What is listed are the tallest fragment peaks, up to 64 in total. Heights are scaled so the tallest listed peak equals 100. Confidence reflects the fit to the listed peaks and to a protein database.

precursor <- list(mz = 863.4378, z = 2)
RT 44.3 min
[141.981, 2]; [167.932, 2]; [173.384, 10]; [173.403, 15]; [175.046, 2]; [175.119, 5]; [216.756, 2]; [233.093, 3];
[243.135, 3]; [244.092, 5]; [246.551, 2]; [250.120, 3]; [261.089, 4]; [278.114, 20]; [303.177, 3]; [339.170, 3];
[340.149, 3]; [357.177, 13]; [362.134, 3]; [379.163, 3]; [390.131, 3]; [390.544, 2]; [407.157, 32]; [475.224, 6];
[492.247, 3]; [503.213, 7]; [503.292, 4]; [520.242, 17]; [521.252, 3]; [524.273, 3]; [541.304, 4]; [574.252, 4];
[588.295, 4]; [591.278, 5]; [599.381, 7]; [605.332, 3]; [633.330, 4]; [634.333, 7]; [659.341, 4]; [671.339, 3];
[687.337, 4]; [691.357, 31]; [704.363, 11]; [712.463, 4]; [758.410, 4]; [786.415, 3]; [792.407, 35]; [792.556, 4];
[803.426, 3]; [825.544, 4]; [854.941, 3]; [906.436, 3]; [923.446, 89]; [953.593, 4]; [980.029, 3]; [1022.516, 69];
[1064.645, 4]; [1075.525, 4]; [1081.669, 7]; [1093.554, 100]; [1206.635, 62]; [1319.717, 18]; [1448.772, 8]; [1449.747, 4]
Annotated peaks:
y1+	175.119
internal EL	243.135
internal NE	244.092
a2+	250.120
b2-NH3+	261.089
b2+	278.114
y2+	303.177
internal NEL-H2O	339.170
internal NEL	357.177
a3+	379.163
b3-NH3+	390.131
b3+	407.157
a4+	492.247
b4-NH3+	503.213
y4+	503.292
b4+	520.242
a5+	605.332
b5+	633.330
y5+	634.333
b6-NH3+	687.337
y6+	691.357
b6+	704.363
b7-NH3+	786.415
y7+	792.407
b7+	803.426
y8+	923.446
y9+	1022.516
b10-NH3+	1075.525
y10+	1093.554
y11+	1206.635
y12+	1319.717
y13+	1448.772
Plausible peptides:
1. YNELLAVMTGMTVQR - 99%
PTMs: none | Molecular formula: C74H124N20O23S2 | Mass error: +1.2 ppm | Explained intensity: 81% | Source protein: DSBA-like thioredoxin domain protein (FEAC_00730, A0A0D8FY52) | Protein's organism: Ferrimicrobium acidiphilum | Observed mass: 1724.861 Da | Order taken from the database: Y1-N2, T12-V13

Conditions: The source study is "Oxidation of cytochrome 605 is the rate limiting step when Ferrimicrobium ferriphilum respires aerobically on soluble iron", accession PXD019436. The sample originates from Ferrimicrobium acidiphilum DSM 19497. Protein digestion was performed with trypsin. MS/MS on Orbitrap Fusion, fragmentation by HCD.